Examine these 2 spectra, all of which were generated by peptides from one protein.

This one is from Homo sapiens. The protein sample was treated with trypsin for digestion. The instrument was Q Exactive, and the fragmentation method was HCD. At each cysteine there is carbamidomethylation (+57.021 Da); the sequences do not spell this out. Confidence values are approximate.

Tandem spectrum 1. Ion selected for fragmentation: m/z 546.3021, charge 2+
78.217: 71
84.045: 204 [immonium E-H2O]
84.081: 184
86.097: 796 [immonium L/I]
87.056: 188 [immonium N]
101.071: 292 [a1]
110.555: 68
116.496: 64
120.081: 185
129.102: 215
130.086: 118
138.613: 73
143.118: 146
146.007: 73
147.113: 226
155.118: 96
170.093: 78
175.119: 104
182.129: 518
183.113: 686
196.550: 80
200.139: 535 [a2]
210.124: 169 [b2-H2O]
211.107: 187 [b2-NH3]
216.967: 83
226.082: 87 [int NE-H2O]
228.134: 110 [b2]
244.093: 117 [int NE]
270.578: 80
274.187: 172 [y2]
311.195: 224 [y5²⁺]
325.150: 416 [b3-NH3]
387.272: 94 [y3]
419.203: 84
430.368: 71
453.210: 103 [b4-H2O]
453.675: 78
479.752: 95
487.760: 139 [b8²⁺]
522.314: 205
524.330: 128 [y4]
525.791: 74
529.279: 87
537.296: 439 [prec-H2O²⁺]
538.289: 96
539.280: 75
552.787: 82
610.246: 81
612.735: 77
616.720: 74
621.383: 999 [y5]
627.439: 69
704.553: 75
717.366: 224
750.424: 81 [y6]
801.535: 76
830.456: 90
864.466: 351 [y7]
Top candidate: QVNEPHIRV (0.99)

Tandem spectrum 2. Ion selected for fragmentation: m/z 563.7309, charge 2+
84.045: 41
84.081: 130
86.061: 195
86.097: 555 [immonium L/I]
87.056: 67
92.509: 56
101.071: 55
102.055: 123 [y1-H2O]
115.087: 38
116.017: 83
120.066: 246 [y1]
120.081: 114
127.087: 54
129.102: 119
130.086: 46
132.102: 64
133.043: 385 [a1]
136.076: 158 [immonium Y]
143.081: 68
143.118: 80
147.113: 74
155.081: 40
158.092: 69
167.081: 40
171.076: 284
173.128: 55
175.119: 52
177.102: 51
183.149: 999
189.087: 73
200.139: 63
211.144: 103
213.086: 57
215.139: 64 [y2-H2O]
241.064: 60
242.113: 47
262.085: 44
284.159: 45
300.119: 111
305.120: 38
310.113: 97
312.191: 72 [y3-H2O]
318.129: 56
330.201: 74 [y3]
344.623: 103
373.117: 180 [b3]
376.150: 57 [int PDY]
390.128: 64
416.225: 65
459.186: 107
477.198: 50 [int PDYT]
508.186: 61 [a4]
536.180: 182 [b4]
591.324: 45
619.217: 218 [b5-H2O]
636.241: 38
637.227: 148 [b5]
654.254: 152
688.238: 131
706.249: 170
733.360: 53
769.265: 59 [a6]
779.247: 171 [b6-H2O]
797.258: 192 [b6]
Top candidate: CPDYTCPIT (0.98)

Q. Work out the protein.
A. Collagen alpha-1(VI) chain (COL6A1, P12109).

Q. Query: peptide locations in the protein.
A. CPDYTCPIT (815-823), QVNEPHIRV (977-985).

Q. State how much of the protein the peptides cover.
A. Covered: 18 of 1028 residues = 2%.